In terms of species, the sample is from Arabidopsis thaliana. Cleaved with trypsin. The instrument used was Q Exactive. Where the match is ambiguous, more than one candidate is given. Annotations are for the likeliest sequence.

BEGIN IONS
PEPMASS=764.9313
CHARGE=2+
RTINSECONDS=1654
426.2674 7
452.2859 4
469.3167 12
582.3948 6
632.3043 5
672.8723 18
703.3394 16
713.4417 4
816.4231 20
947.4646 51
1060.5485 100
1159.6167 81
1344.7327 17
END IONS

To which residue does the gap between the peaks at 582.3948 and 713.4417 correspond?
Gap of 131.0469 observed, consistent with residue mass 131.0405 for methionine (M).

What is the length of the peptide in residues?
Residue count: 13.

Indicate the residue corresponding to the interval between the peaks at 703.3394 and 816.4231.
The interval measures 113.0837 and matches leucine or isoleucine (L/I), residue mass 113.0841.

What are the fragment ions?
b_4-17 = 452.2859, b_4 = 469.3167, b_5 = 582.3948, y_5 = 632.3043, y_11(2+) = 672.8723, y_6 = 703.3394, b_6 = 713.4417, y_7 = 816.4231, y_8 = 947.4646, y_9 = 1060.5485, y_10 = 1159.6167, y_11 = 1344.7327

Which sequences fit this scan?
AIK[+57.0215]VIMLAQEEAR - 90%

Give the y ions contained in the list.
y5, y6, y7, y8, y9, y10 and y11.

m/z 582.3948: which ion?
m/z 582.3948 = b_5; the first 5 residues (AIKVI), charge 1+.